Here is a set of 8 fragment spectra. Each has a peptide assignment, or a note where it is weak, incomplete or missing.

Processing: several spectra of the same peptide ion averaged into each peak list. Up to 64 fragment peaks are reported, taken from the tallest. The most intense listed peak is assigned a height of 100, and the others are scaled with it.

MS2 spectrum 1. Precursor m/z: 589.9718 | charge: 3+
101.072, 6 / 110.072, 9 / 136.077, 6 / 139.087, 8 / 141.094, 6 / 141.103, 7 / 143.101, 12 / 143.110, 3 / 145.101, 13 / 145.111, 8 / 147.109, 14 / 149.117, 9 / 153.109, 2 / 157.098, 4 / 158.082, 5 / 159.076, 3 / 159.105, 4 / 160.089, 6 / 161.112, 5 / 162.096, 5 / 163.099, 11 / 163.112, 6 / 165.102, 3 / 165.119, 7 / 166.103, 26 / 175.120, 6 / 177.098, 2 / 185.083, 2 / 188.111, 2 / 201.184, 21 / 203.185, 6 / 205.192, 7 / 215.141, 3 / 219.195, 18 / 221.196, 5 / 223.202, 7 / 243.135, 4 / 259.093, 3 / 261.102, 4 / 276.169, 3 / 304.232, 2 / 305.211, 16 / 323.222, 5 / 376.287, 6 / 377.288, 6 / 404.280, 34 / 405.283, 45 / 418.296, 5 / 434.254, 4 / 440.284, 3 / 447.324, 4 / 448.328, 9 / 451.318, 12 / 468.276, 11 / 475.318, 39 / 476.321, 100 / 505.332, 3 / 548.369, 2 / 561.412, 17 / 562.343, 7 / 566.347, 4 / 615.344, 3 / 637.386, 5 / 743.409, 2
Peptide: [iTRAQ8plex]-YFQSDN[Deamidated]AADK[iTRAQ8plex]
Assignment confidence: probable
Alternatives: none close
Peak annotations:
305.211 intact tag
451.318 y1+
468.276 b1+
136.077 imm(Y)
101.072 imm(Q)
637.386 y3+
566.347 y2+
615.344 b2+
440.284 a1+
743.409 b3+

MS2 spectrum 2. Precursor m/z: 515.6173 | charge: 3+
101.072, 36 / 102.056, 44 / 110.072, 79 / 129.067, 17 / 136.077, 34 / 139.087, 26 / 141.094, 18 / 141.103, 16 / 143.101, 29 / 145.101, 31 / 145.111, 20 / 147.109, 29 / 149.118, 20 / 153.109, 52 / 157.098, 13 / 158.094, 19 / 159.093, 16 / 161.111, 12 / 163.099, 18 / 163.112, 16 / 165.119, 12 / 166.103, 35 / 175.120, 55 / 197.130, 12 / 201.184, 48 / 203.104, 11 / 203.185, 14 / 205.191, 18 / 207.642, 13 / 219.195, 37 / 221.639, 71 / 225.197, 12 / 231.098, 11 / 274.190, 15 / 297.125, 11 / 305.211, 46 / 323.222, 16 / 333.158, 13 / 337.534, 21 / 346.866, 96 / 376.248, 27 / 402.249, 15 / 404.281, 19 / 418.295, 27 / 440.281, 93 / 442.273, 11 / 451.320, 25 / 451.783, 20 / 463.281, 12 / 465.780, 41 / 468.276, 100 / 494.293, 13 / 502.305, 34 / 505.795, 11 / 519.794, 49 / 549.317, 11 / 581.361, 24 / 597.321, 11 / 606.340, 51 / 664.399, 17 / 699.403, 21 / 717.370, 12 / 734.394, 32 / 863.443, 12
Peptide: [iTRAQ8plex]-YLTEQGFQVR
Assignment confidence: secure
Alternatives: none close
Peak annotations:
468.276 b1+
440.281 a1+
175.120 y1+
606.340 y5+
305.211 intact tag
102.056 imm(E)
101.072 imm(Q)
136.077 imm(Y)
734.394 y6+
581.361 b2+
158.094 y1-NH3+
664.399 b3-H2O+
274.190 y2+
402.249 y3+
333.158 QGF internal
717.370 y6-NH3+
863.443 y7+
549.317 y4+

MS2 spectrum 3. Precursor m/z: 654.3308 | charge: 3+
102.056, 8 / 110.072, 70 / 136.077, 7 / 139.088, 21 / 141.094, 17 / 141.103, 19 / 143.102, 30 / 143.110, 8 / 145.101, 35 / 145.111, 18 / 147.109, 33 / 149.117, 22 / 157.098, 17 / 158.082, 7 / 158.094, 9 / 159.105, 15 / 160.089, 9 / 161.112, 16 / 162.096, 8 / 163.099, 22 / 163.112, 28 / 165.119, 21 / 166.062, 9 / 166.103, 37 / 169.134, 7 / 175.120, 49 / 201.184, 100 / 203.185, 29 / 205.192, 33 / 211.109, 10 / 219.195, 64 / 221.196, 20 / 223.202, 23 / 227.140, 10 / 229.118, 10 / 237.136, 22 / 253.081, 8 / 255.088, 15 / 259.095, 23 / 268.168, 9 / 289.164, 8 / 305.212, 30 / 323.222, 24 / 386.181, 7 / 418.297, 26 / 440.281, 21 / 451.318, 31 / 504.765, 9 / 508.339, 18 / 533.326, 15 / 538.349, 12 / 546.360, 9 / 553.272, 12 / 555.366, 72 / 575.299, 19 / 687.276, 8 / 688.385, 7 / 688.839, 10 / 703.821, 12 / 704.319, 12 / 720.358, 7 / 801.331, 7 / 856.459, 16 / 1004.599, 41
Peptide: [iTRAQ8plex]-WNN[Deamidated]NRN[Deamidated]GEDPVAIR
Assignment confidence: uncertain
Alternatives: [iTRAQ8plex]-WN[Deamidated]NNRN[Deamidated]GEDPVAIR - outside chance; [iTRAQ8plex]-WNNN[Deamidated]RN[Deamidated]GEDPVAIR - outside chance
Positional isomers that this scan does not fully resolve.
Peak annotations, taking the likeliest candidate:
555.366 y5+
175.120 y1+
305.212 intact tag
856.459 y8+
704.319 b9++ iso1
703.821 b9++
553.272 b6++
158.094 y1-NH3+
102.056 imm(E)

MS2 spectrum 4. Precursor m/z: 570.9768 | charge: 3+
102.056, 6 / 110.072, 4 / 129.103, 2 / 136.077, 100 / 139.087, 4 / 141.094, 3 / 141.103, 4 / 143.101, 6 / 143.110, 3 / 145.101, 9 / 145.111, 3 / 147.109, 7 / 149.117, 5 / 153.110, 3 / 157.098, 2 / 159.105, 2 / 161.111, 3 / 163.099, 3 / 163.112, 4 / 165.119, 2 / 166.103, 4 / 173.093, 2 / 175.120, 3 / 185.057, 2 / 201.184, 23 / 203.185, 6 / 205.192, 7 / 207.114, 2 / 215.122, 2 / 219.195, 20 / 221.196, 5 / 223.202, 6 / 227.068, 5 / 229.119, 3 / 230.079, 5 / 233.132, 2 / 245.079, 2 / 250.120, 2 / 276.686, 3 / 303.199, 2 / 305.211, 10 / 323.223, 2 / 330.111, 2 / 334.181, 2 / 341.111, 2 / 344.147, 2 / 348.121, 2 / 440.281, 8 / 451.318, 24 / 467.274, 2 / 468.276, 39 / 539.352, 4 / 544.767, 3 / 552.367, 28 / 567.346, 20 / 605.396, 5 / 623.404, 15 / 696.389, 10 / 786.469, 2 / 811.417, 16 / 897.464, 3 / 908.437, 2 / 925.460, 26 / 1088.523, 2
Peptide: [iTRAQ8plex]-YVEDNYATK[iTRAQ8plex]
Assignment confidence: secure
Alternatives: none close
Peak annotations:
136.077 imm(Y)
468.276 b1+
552.367 y2+
925.460 b5+
451.318 y1+
567.346 b2+
811.417 b4+
623.404 y3+
696.389 b3+
305.211 intact tag
145.101 AT-CO internal
440.281 a1+
102.056 imm(E)
227.068 ED-H2O internal
605.396 y3-H2O+
230.079 DN internal
539.352 a2+
229.119 VE internal
276.686 y2++
897.464 a5+
245.079 ED internal
1088.523 b6+
908.437 b5-NH3+
173.093 AT internal
303.199 y3-H2O++
344.147 VED internal
786.469 y4+

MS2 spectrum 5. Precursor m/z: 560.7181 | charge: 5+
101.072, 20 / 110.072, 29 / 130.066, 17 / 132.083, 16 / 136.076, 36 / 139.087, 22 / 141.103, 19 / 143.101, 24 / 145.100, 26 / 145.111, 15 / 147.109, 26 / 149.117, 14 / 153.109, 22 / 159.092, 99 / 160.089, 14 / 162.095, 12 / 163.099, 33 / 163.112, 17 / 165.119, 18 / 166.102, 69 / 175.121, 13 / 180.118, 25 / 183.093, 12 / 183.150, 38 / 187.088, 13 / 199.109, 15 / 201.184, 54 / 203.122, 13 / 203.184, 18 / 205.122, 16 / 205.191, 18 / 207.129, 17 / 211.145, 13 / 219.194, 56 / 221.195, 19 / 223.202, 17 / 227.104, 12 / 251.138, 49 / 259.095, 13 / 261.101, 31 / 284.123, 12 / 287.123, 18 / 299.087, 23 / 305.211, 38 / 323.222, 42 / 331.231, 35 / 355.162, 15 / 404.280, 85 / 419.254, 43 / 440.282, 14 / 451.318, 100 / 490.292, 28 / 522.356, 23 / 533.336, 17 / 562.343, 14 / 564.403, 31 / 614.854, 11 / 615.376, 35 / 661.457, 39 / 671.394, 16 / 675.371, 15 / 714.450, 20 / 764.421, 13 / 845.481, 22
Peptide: [iTRAQ8plex]-VPEQYQQEHVQGAINIPLK[iTRAQ8plex]
Assignment confidence: uncertain
Alternatives: none close
Peak annotations:
451.318 y1+
404.280 b1+
661.457 y3+
305.211 intact tag
136.076 imm(Y)
331.231 y3++
564.403 y2+
110.072 imm(H)
101.072 imm(Q)
355.162 PEQ internal

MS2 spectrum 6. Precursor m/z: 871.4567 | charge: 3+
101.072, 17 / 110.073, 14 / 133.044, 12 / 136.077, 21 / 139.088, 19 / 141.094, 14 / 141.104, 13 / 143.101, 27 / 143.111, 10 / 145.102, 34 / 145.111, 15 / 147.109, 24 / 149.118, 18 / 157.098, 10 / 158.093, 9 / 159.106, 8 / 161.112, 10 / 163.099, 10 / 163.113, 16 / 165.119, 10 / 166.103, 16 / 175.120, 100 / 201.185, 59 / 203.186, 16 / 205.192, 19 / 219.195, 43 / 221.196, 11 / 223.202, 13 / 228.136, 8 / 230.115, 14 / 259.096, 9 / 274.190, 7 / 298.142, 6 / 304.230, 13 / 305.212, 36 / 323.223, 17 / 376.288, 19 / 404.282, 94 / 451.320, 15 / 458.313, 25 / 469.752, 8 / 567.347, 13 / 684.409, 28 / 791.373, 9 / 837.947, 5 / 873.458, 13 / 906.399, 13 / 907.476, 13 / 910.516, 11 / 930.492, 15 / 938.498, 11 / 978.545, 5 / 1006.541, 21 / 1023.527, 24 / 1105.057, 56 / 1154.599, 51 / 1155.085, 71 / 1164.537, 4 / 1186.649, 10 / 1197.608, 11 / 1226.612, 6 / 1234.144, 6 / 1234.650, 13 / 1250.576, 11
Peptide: [iTRAQ8plex]-VYGENAC[Carbamidomethyl]QALFQSRPEAIVR
Assignment confidence: secure
Alternatives: none close
Peak annotations:
175.120 y1+
404.282 b1+
1105.057 y19++
305.212 intact tag
684.409 y6+
458.313 y4+
1023.527 y18++
136.077 imm(Y)
376.288 a1+
101.072 imm(Q)
930.492 y16++
873.458 y15++
567.347 b2+
133.044 imm(C(cam))
910.516 y8-NH3+
938.498 b6+
158.093 y1-NH3+
274.190 y2+
298.142 PEA internal
837.947 y14++

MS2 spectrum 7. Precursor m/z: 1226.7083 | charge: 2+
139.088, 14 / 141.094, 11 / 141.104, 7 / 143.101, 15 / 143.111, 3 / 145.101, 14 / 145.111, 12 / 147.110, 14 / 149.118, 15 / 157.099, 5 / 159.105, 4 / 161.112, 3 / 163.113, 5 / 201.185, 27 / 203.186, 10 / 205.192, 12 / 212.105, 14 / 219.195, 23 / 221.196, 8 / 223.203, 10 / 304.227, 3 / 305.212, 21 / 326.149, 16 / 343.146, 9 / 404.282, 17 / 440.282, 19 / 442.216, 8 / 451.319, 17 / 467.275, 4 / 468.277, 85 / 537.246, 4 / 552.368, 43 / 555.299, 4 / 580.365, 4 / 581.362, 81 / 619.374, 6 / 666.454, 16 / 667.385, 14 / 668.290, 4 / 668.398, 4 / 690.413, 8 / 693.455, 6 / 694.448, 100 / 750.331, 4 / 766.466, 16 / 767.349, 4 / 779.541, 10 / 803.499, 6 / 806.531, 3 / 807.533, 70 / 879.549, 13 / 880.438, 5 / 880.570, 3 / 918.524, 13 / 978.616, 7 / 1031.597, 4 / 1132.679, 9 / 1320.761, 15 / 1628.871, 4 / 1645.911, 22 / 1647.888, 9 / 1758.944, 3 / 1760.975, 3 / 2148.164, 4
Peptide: [iTRAQ8plex]-YLLLPNNPNMVIVDTK[iTRAQ8plex]
Assignment confidence: secure
Alternatives: none close
Peak annotations:
694.448 b3+
468.277 b1+
581.362 b2+
807.533 b4+
552.368 y2+
1645.911 y12+
305.212 intact tag
440.282 a1+
451.319 y1+
666.454 a3+
326.149 PNN internal
766.466 y4+
1320.761 y9+
212.105 PN internal
879.549 y5+
779.541 a4+
343.146 PNM internal
1132.679 b7+
442.216 PNMV internal
978.616 y6+
668.290 PNNPNM internal
555.299 PNMVI internal
1628.871 y12-NH3+
537.246 PNNPN internal

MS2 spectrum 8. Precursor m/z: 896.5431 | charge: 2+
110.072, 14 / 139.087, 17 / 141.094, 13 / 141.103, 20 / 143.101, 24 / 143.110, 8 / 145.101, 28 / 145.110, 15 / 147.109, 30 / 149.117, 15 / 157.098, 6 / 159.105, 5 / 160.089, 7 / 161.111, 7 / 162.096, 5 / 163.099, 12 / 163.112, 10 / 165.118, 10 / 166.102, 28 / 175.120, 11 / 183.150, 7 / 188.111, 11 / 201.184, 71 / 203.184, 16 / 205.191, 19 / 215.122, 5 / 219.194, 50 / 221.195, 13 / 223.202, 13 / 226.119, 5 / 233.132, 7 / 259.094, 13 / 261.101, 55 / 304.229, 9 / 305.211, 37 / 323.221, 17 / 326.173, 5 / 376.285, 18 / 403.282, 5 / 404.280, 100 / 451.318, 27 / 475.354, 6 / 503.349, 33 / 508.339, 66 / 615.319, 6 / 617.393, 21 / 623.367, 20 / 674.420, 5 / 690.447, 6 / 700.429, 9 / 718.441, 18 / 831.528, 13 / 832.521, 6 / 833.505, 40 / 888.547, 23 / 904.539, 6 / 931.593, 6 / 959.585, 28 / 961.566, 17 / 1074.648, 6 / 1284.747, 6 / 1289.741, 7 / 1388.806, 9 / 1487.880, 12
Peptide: [iTRAQ8plex]-VVNTLGAPIDGK[iTRAQ8plex]
Assignment confidence: secure
Alternatives: none close
Peak annotations:
404.280 b1+
508.339 y2+
833.505 y5+
305.211 intact tag
503.349 b2+
959.585 b7+
451.318 y1+
888.547 b6+
617.393 b3+
623.367 y3+
376.285 a1+
718.441 b4+
961.566 y7+
831.528 b5+
700.429 b4-H2O+
1388.806 y11+
1289.741 y10+
931.593 a7+
1284.747 b10+
832.521 b5+ iso1
1074.648 y8+
904.539 y6+
475.354 a2+
690.447 a4+
326.173 PID internal
226.119 GAP internal

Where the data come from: Sampled organism(s): Escherichia coli. The technique used to fragment the peptides was HCD.